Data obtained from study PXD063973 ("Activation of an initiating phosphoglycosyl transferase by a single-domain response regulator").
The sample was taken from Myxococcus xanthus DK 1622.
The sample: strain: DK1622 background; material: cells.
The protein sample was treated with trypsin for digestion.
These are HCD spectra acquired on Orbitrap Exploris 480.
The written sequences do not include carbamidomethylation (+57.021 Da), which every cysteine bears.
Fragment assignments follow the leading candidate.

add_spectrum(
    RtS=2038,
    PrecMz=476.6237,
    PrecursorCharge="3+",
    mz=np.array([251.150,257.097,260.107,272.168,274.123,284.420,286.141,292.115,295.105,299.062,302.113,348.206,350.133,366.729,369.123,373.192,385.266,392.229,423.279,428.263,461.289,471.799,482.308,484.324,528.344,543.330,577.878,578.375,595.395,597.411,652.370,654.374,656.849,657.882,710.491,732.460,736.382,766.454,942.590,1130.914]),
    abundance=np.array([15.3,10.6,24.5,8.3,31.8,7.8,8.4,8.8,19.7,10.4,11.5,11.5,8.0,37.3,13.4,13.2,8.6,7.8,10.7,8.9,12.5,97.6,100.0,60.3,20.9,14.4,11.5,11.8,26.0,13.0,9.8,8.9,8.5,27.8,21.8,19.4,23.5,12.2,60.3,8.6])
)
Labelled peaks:
internal LH 251.150
internal CV 260.107
b2 274.123
internal PLH 348.206
y6 2+ 366.729
b3 373.192
y7 2+ 423.279
internal IPLH 461.289
y8 2+ 471.799
y4 482.308
y9 2+ 528.344
y10 2+ 577.878
y5-NH3 578.375
y5 595.395
y11 2+ 657.882
y6 732.460
y8 942.590
Candidates: {"LCVIPLHLPPLR": 0.99}
PTMs: only the fixed ones; Calculated mass: 1426.8483 Da; Precursor error: +0.7 ppm; Intensity explained: 63%; Bonds covered: 8 of 11; Precursor neutral mass: 1426.849 Da; Stretches of unproven order: P9-R12